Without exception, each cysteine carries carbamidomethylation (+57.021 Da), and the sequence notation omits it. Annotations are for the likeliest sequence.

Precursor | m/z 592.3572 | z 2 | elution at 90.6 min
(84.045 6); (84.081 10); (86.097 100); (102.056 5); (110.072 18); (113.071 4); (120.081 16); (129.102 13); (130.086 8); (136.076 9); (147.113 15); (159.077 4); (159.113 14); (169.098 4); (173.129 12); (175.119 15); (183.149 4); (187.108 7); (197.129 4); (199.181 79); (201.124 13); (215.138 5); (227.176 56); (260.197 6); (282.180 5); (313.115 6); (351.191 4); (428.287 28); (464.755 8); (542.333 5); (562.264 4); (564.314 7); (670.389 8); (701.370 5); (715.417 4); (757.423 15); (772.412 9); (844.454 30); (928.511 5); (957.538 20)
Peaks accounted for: 147.11 y1 +K | 260.20 y2 +L | 428.29 y4 +PA | 542.33 y5 +N | 670.39 y7 +GA | 757.42 y8 +S | 844.45 y9 +S | 957.54 y10 +L | 227.18 b2 +LL | 129.10 y1-H2O | 130.09 y1-NH3 | 199.18 a2 | 169.10 PA internal | 173.13 LS-CO internal | 201.12 LS internal | 282.18 PAL internal | 84.08 immonium K-NH3 | 86.10 immonium L/I
First choice: LLLSSGANPALK
Est. probability: 0.99
Alternative assignments: none in contention
Modifications: none | Formula: C53H94N14O16 | Precursor mass error: +2.2 ppm | Explained intensity: 72% | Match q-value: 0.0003 | Organism: Caenorhabditis elegans | Order not fixed by the main ion series: G6-A7, P9-A10

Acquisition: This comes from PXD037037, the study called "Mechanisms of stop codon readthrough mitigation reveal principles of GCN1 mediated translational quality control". The study's record names Caenorhabditis elegans and Homo sapiens. For digestion, trypsin was used. Which instrument and fragmentation? Q Exactive HF and HCD.